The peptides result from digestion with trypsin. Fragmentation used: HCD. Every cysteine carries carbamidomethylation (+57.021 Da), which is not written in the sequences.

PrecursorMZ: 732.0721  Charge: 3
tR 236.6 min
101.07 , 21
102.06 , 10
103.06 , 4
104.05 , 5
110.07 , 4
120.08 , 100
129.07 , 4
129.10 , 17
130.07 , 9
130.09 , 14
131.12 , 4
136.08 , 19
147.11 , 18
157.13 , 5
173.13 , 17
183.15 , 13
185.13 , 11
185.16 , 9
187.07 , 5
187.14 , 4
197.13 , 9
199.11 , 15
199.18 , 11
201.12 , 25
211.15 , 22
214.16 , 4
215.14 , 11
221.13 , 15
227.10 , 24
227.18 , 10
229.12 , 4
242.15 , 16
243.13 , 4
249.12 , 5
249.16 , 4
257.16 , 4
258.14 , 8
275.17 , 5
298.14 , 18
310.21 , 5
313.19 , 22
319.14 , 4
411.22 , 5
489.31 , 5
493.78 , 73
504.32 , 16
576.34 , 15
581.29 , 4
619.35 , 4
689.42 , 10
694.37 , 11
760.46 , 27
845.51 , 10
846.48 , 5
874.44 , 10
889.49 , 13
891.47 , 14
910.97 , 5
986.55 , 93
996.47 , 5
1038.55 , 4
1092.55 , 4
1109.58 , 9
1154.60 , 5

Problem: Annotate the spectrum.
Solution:
  101.07 imm(Q)
  102.06 imm(E)
  120.08 imm(F)
  129.10 y1-H2O
  130.09 y1-NH3
  147.11 y1
  157.13 a2
  173.13 LS-CO internal
  185.13 b2
  187.14 TI-CO internal
  197.13 VP internal
  199.11 PE-CO internal
  201.12 LS internal
  214.16 QI-CO internal
  215.14 TI internal
  227.10 PE internal
  242.15 QI internal
  257.16 y2-H2O
  258.14 y2-NH3
  275.17 y2
  298.14 PEA internal
  313.19 b3
  319.14 FNG internal
  411.22 PEAL internal
  489.31 y4
  493.78 y9^2+
  576.34 y5
  689.42 y6
  694.37 y19^3+
  760.46 y7
  874.44 b8-NH3
  889.49 y8
  891.47 b8
  986.55 y9
  1038.55 b9
  1092.55 b10-NH3
  1109.58 b10

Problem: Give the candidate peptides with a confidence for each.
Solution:
* LAQIFFNGFAVPEALSTIQK, probability 99%